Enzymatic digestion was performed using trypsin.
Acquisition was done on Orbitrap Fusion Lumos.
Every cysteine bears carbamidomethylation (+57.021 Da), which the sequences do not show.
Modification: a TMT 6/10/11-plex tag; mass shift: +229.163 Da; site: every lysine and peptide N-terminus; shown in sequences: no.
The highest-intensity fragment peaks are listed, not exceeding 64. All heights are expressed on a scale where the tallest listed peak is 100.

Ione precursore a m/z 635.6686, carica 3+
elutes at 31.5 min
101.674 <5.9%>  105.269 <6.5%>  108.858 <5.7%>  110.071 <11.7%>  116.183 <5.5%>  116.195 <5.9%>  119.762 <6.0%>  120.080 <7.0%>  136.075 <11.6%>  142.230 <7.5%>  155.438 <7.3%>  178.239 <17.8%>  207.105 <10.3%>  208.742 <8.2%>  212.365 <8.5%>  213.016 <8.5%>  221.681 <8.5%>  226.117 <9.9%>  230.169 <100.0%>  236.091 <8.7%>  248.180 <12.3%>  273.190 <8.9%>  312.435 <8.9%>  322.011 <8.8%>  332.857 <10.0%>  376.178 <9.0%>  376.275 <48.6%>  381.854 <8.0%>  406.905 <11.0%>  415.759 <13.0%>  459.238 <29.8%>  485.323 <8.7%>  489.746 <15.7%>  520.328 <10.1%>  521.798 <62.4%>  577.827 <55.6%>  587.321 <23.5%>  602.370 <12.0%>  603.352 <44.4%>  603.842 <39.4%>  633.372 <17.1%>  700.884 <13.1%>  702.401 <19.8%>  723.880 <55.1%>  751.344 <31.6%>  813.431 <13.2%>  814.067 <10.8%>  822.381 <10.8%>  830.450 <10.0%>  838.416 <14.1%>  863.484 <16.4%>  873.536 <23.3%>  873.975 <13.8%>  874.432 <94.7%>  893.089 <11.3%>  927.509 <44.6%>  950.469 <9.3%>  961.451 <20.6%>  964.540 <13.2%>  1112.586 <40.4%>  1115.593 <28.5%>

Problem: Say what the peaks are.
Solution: [(136.075, "Y immonium"), (230.169, "whole tag"), (376.275, "y1+"), (459.238, "b2+"), (489.746, "b6++"), (577.827, "y7++"), (702.401, "y3+"), (723.880, "y9++"), (751.344, "b4+"), (813.431, "y4-NH3+"), (822.381, "b5+"), (927.509, "y5+"), (961.451, "b6-NH3+")]

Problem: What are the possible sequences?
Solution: NDYEARPQYYK 0.99

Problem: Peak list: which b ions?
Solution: b2, b4, b5 and b6.